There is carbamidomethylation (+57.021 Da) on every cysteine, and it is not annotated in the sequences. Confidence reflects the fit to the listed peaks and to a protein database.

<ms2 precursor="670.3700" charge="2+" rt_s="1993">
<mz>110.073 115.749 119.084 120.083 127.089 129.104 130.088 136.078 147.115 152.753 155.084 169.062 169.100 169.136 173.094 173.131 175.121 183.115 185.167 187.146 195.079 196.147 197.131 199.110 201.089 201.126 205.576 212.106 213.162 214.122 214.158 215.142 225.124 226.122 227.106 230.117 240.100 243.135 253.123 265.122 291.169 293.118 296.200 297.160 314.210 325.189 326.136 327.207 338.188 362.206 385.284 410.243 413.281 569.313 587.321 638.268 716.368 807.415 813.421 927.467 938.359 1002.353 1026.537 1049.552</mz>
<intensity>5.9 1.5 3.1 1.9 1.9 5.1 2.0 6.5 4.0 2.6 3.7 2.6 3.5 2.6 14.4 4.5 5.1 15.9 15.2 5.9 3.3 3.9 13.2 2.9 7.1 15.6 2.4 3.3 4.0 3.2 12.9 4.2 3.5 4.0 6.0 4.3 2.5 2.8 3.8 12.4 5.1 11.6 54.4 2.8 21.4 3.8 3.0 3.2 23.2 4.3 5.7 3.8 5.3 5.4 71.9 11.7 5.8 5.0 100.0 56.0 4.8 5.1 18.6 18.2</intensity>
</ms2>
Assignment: VTIVNPEPGAASGK - 0.99
Precursor error: +8.3 ppm
Cleavages seen: 9 of 13
Protein: Neuralized-like protein 4 (NEURL4, Q96JN8)
Residues: 1289-1302
Protein's organism: Homo sapiens
Neutral mass: 1338.725 Da
Residues the ladder does not order: V1-T2, P8-A10, S12-G13
Fragment matches: 127.089 [internal PG-CO] | 129.104 [y1-H2O] | 130.088 [y1-NH3] | 147.115 [y1] | 155.084 [internal PG] | 173.131 [a2] | 183.115 [b2-H2O] | 185.167 [internal IV-CO] | 187.146 [internal TI-CO] | 197.131 [internal TI-H2O] | 199.110 [internal PE-CO] | 201.126 [b2] | 212.106 [internal NP] | 213.162 [internal IV] | 214.122 [internal VN] | 215.142 [internal TI] | 226.122 [internal PGA] | 227.106 [internal PE] | 230.117 [internal AAS] | 291.169 [y3] | 296.200 [b3-H2O] | 297.160 [internal PGAA] | 314.210 [b3] | 327.207 [internal IVN] | 362.206 [y4] | 385.284 [a4] | 413.281 [b4] | 569.313 [y7-H2O] | 587.321 [y7] | 716.368 [y8] | 813.421 [y9] | 927.467 [y10] | 1026.537 [y11]

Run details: Taxon: Homo sapiens. For these spectra the fragmentation method was HCD.